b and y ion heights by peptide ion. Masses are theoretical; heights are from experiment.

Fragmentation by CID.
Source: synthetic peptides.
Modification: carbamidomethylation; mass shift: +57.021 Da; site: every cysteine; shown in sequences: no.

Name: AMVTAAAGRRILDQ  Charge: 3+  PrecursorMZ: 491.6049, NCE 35
(147.076, 6) y1
(203.085, 142) b2
(262.103, 5) y2
(302.153, 43) b3
(375.187, 2) y3
(403.201, 15) b4
(429.251, 9) y7²⁺
(464.770, 15) y8²⁺
(474.238, 12) b5
(500.288, 55) y9²⁺
(535.807, 75) y10²⁺
(545.275, 3) b6
(549.814, 5) b11²⁺
(586.331, 454) y11²⁺
(606.356, 42) b12²⁺
(616.312, 4) b7
(635.865, 999) y12²⁺
(644.373, 4) y5
(663.869, 57) b13²⁺
(673.334, 1) b8
(701.385, 52) y13²⁺
(800.474, 1) y6
(829.435, 1) b9

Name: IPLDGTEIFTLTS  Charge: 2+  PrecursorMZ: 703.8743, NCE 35
(207.098, 132) y2
(211.144, 5) b2
(320.182, 56) y3
(324.228, 29) b3
(421.229, 164) y4
(439.255, 21) b4
(496.277, 12) b5
(568.298, 547) y5
(597.324, 67) b6
(681.382, 301) y6
(726.367, 143) b7
(810.424, 37) y7
(839.451, 528) b8
(911.472, 9) y8
(968.494, 15) y9
(986.519, 462) b9
(1083.520, 44) y10
(1087.567, 331) b10
(1200.651, 999) b11
(1293.657, 3) y12
(1301.699, 6) b12

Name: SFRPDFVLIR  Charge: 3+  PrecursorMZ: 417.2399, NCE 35
(144.605, 4) y2²⁺
(175.119, 58) y1
(196.108, 3) b3²⁺
(201.147, 96) y3²⁺
(235.108, 46) b2
(250.681, 85) y4²⁺
(288.203, 348) y2
(302.148, 30) b5²⁺
(324.216, 32) y5²⁺
(375.682, 171) b6²⁺
(391.209, 61) b3
(401.287, 999) y3
(425.216, 282) b7²⁺
(430.255, 30) y7²⁺
(481.758, 212) b8²⁺
(488.262, 6) b4
(500.355, 129) y4
(508.306, 245) y8²⁺
(538.300, 28) b9²⁺
(581.840, 34) y9²⁺
(603.289, 42) b5
(647.424, 19) y5
(750.357, 232) b6
(762.451, 7) y6
(849.425, 93) b7
(859.504, 1) y7
(962.509, 4) b8

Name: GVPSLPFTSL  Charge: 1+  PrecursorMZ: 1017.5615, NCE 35
(320.182, 9) y3
(454.266, 29) b5
(467.250, 7) y4
(551.319, 3) b6
(564.303, 653) y5
(677.387, 56) y6
(698.387, 34) b7
(764.419, 4) y7
(799.435, 103) b8
(861.472, 999) y8
(886.467, 103) b9
(960.540, 3) y9